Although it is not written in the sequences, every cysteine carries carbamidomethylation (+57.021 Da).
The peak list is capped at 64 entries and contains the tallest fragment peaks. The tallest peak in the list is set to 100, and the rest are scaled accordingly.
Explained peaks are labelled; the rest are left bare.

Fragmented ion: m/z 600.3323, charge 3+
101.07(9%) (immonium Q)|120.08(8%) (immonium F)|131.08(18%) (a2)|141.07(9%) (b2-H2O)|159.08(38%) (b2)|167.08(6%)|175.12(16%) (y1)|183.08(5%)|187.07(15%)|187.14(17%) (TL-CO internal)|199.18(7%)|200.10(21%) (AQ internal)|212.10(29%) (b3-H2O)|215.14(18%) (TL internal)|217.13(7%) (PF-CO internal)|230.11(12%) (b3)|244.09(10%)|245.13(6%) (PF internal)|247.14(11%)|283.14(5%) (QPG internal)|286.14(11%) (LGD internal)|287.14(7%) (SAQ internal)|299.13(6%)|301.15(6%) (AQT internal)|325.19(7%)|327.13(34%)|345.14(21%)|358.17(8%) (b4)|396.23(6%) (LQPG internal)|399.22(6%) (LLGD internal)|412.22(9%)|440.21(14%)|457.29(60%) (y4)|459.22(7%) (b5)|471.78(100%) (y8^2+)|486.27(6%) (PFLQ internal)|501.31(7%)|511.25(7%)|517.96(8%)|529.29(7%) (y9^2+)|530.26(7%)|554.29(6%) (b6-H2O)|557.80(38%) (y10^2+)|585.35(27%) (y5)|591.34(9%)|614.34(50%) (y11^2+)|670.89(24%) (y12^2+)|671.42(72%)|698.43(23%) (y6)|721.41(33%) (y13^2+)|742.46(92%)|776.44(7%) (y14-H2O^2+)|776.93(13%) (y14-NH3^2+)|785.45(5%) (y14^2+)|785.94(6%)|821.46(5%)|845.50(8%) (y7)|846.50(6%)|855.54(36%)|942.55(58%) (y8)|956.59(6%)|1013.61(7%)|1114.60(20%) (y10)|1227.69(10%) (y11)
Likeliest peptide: ASAQTLLGDPFLQPGKR (firm)
Calculated mass: 1797.9737 Da
Error: +0.7 ppm
Share of listed intensity explained: 65%
Bonds covered: 13 of 16
From protein: Mitogen-activated protein kinase kinase kinase 6 (MAP3K6, O95382)
Protein positions: 895-911
Species: Homo sapiens
Precursor neutral mass: 1797.975 Da

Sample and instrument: In terms of species, the sample is from Homo sapiens. The sample was digested using trypsin. Frag. method: HCD.